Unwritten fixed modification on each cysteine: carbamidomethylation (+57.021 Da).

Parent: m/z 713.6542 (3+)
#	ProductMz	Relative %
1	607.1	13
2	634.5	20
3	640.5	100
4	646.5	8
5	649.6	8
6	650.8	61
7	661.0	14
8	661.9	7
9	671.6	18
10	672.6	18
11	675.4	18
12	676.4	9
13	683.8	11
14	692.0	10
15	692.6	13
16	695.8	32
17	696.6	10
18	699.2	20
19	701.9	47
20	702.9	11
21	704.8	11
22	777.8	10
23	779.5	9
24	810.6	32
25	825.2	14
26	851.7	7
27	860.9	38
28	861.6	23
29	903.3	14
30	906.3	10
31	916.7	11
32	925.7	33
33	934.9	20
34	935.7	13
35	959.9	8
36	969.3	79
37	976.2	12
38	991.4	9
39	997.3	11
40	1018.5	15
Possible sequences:
#1 DSSETYLHSTDDLNDWIK [99%]
Monoisotopic mass: 2137.9440 Da | Precursor error: -1.5 ppm | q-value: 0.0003 | Protein match: Uncharacterized protein YxzC (yxzC, O32286) | Residues: 101-118 | Species: Bacillus subtilis | Residues whose order the peaks leave open: D1-S2, Y6-T10, D12-L13, N14-K18
Annotated peaks:
675.4: y5
903.3: y7
1018.5: y8
810.6: y13^2+
860.9: y14^2+
925.7: y15^2+
969.3: y16^2+
959.9: y16-18^2+

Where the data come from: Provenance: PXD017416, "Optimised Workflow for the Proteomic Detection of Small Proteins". The sample was taken from Bacillus subtilis subsp. subtilis str. 168. Sample details: strain: 168 trp+; material: cells; extract: Lys-C digest; method: LTQ Orbitrap Elite, CID. Fragmentation technique: CID. Low-resolution MS/MS; allow 0.5 m/z on fragment masses.